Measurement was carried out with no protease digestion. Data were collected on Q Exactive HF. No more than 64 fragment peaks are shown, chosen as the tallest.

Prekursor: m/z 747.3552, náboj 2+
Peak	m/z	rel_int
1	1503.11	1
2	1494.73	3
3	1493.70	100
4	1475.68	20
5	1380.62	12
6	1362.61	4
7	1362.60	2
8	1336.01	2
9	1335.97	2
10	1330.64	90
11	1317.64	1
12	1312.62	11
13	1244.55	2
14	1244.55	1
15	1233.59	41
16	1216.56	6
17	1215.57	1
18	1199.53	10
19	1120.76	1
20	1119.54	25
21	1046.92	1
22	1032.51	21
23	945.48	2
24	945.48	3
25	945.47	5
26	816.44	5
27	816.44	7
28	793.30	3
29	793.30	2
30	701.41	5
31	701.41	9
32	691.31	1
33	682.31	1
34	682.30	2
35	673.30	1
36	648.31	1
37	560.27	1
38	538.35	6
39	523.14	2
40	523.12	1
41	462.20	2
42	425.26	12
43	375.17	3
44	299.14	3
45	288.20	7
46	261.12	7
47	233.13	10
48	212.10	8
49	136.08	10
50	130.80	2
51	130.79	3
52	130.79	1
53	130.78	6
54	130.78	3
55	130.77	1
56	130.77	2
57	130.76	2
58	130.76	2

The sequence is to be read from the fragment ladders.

Given a precursor m/z of 747.3552 and a charge of 2+, the neutral mass equals 1492.696 Da.

y ions in order from the C-terminus, measured from water plus a proton (19.018):
y2 288.20: +269.18 = perhaps L/I + R (order unknown)
y3 425.26: +137.06 = H
y4 538.35: +113.09 = L/I
y5 701.41: +163.06 = Y
y6 816.44: +115.03 = D
y7 945.48: +129.04 = E
y8 1032.51: +87.03 = S
y9 1119.54: +87.03 = S
y10 1233.59: +114.05 = N
y11 1330.64: +97.05 = P
The last y ion falls 163.06 short of MH+, which corresponds to Y

With a proton (1.007) as the starting point, the b ladder from the N-terminus reads:
b2 261.12: +260.11 = perhaps L/I + M(+15.99), or P + Y (order unknown)
b3 375.17: +114.05 = N
b4 462.20: +87.03 = S
b? 793.30: +331.10 = an unassigned stretch
b? 1362.61: +569.31 = an unassigned stretch
The whole peptide (MH+ - H2O) lies 113.08 above the last b ion, matching L/I

From b 1362.61, y 288.20 and the neutral mass: 156.10 = R

The assignment is YPNSSEDYIHRI, and calculation gives its mass as 1492.695 Da. The mass differences alone cannot distinguish L from I.

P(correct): 99%
Fragment annotation: imm(Y) (136.08), internal-PN (212.10), a2 (233.13), b2 (261.12), y2 (288.20), internal-PNS (299.14), b3 (375.17), y3 (425.26), b4 (462.20), y4 (538.35), y9++ (560.27), b11-NH3++ (673.30), y5 (701.41), b7 (793.30), y6 (816.44), y7 (945.48), y8 (1032.51), y9 (1119.54), y10-H2O (1215.57), y10-NH3 (1216.56), y10 (1233.59), y11 (1330.64), b11 (1362.61), precursor (1493.70)